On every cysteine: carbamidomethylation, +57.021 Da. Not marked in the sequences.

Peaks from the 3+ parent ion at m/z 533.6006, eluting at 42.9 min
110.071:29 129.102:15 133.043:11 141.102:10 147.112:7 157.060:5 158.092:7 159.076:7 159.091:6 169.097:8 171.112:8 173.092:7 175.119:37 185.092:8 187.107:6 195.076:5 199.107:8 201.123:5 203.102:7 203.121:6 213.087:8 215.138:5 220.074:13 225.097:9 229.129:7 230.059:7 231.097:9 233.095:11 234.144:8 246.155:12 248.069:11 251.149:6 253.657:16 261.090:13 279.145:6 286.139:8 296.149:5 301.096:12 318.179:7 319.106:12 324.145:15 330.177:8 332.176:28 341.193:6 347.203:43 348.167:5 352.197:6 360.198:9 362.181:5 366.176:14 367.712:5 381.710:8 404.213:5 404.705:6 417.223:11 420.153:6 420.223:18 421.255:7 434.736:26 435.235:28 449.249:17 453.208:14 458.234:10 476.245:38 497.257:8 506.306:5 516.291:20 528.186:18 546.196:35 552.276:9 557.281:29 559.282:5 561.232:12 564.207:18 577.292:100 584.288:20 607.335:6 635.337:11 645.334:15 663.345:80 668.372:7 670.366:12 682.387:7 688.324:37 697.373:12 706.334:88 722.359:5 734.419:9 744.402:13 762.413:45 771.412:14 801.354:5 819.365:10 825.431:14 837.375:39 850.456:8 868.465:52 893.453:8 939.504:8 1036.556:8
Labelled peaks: 110.071 [imm(H)] | 158.092 [y1-NH3+] | 169.097 [internal SV-H2O] | 173.092 [internal TA] | 175.119 [y1+] | 187.107 [internal SV] | 203.102 [internal ET-CO] | 213.087 [internal ET-H2O] | 225.097 [internal HS] | 229.129 [y2-NH3+] | 231.097 [internal ET] | 233.095 [internal ME-CO] | 246.155 [y2+] | 251.149 [internal LH] | 261.090 [internal ME] | 330.177 [y3-NH3+] | 332.176 [b6++] | 347.203 [y3+] | 381.710 [b7++] | 417.223 [b4-H2O+] | 435.235 [b4+] | 453.208 [internal HSVE] | 458.234 [y4-H2O+] | 476.245 [y4+] | 516.291 [b5-H2O+] | 559.282 [y5-H2O+] | 577.292 [y5+] | 645.334 [b6-H2O+] | 663.345 [b6+] | 688.324 [y6-H2O+] | 706.334 [y6+] | 734.419 [a7+] | 744.402 [b7-H2O+] | 762.413 [b7+] | 819.365 [y7-H2O+] | 837.375 [y7+] | 893.453 [b8+]
What it could be: {"PLHSVEVMETETAR": "99%"}
Mods: none
Theoretical neutral mass: 1597.7770 Da
Bonds covered: 9 of 13
Taxon: Homo sapiens
Measured neutral mass: 1597.780 Da
Order taken from the database: P1-S4, V5-E6
Likely also present: KMEGDLNEM[Oxidation]EIQLSHANR (4+, m/z 533.50): 360.198 [y3+] | 497.257 [y4+] | 561.232 [b5+] | 584.288 [y5+] | 697.373 [y6+] | 825.431 [y7+]

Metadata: Organism: Homo sapiens. Sample conditions: clinical group: histologically normal; time: adult; material: heart; extract: SDS-PAGE gel protein fractionation; method: gel fractionation, LTQ Orbitrap Elite; fraction: 03. Protease: trypsin. Peptides were fragmented with HCD.